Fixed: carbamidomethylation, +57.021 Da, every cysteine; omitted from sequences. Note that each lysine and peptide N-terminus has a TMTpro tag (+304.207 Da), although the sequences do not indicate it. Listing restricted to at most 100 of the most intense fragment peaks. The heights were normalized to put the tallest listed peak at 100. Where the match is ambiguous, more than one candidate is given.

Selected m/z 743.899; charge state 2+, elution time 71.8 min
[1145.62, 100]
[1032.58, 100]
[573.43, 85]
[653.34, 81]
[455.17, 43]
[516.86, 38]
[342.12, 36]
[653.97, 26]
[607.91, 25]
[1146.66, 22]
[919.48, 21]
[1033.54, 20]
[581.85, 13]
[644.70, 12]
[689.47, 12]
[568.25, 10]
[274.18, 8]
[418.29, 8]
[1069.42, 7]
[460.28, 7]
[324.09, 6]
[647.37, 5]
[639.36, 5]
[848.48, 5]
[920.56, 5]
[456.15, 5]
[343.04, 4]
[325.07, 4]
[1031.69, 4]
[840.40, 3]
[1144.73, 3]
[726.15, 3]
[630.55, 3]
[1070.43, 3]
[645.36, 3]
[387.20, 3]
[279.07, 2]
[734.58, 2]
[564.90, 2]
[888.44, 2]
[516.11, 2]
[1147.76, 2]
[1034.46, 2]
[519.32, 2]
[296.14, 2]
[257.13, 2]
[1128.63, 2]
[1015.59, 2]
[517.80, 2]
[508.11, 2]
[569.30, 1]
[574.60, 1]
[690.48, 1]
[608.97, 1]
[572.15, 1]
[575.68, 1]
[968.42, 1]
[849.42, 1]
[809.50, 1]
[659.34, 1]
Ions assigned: 324.09 [y(2)-H2O], 342.12 [y(2)], 418.29 [b(1)], 455.17 [y(3)], 456.15 [y(3) iso1], 519.32 [b(2)], 568.25 [y(4)], 569.30 [y(4) iso1], 639.36 [y(5)], 647.37 [b(3)], 840.40 [y(7)], 848.48 [b(5)], 849.42 [b(5) iso1], 919.48 [b(6)], 920.56 [b(6) iso1], 1032.58 [b(7)], 1033.54 [b(7) iso1], 1069.42 [y(9)], 1070.43 [y(9) iso1], 1145.62 [b(8)], 1146.66 [b(8) iso1]
Peptide candidates:
  ITQSNAILCY 99%
Mods: only the fixed ones
Calculated monoisotopic mass: 1485.7822 Da
Cleavages seen: 7 of 9
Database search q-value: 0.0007
Measured neutral mass: 1485.783 Da
Cleavage: one end was not made by the enzyme

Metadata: The sample was obtained from Homo sapiens. Sample conditions: material: retina (macular punch inferior to fovea); mixed in multiplex: post-mortem interval 12 h and 18 h, 7 donors; fraction: high pH fraction 26% acetonitrile. The protease used was trypsin. Precursors were fragmented using CID; instrument: Orbitrap Eclipse. Fragments were measured at unit resolution, so match them within 0.5 m/z.